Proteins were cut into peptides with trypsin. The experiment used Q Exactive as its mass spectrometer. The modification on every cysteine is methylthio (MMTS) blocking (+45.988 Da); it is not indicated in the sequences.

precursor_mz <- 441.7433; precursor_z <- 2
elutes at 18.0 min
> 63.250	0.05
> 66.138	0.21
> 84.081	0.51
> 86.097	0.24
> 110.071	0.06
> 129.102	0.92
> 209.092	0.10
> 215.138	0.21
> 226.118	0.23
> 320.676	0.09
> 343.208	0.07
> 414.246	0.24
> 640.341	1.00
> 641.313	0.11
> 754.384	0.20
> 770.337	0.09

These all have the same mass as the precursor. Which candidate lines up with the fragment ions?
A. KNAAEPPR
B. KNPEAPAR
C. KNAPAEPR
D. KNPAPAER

B; KNPEAPAR.

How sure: 99%
Ions assigned: 84.081 = immonium K-NH3; 226.118 = b2-NH3; 320.676 = y6++; 343.208 = y3; 414.246 = y4; 640.341 = y6; 754.384 = y7